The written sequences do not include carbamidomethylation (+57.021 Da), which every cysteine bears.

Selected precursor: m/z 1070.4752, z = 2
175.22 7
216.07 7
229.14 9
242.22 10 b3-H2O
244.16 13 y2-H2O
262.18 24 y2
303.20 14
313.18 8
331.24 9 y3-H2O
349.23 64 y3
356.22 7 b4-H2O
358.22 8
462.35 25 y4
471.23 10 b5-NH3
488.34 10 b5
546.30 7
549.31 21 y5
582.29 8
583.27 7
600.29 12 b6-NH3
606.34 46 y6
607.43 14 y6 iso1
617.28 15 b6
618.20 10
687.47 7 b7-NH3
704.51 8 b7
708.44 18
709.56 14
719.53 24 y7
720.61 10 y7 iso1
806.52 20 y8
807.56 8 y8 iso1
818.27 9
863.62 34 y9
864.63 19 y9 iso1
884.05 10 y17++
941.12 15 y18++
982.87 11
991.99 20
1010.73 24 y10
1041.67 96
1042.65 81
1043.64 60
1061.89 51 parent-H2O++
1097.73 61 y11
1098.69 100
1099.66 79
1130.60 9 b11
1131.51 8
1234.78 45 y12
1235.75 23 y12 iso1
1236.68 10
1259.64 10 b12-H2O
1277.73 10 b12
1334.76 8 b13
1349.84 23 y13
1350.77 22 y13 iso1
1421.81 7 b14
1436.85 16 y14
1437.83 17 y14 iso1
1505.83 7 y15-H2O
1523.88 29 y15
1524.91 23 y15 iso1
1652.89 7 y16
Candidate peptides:
- ASTNNESSN(deam)HSFGSLGSLSDK: probable, 85%
Modifications: deamidation on N9 | Chemical formula: C86H134N26O38 | Intensity explained: 58% | Cleavages seen: 17 of 20 | From protein: Serine/threonine-protein kinase tousled-like 1 (TLK1, Q9UKI8) | Position in protein: 87-107 | Taxon: Homo sapiens | Neutral mass: 2138.936 Da

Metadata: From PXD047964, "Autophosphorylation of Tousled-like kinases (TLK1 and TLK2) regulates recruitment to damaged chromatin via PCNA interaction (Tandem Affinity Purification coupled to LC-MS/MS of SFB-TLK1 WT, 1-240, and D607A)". The sample originates from Homo sapiens. Experimental condition: strain: HEK293T; material: cells; treatment: tandem affinity purification with SFB-TLK1 bait; extract: streptavidin and S-protein affinity purified complexes. Peptides were generated by digestion with trypsin. Data acquired on Orbitrap Fusion Lumos. The fragment scans are low resolution (about ±0.5 m/z).